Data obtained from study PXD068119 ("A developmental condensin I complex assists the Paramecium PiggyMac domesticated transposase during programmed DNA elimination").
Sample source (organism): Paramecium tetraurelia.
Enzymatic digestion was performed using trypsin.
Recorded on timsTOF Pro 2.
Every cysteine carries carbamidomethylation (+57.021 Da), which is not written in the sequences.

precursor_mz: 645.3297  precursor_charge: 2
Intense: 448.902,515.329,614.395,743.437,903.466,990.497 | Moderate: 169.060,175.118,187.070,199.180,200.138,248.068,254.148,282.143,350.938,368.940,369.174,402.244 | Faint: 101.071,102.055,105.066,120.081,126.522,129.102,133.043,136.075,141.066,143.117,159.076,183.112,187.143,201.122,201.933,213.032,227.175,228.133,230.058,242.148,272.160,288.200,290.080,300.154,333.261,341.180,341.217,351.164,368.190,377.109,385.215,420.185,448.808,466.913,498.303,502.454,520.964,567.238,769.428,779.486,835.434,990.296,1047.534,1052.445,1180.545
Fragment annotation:
y1 175.118
y2 288.200
y3 402.244
y4 515.329
y5 614.395
y6 743.437
y7 903.466
y8 990.497
b2 187.070
b3 300.154
y3-NH3 385.215
y4-NH3 498.303
b2-H2O 169.060
b3-H2O 282.143
b4-H2O 369.174
a1 102.055
a2 159.076
a3 272.160
IS-H2O internal 183.112
IN-CO internal 200.138
IS internal 201.122
IN internal 228.133
SC-H2O internal 230.058
SC internal 248.068
CE internal 290.080
INL internal 341.217
SCE internal 377.109
imm. C(cam) 133.043
Best hit: EGISCEVINLR
Confidence: 99%
Modified residues: only the fixed ones | Monoisotopic mass: 1288.6445 Da | Precursor error: +0.2 ppm | Share of listed intensity explained: 73% | Backbone bonds with an ion: 9 of 10 | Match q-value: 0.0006 | Residues the ladder does not order: E1-G2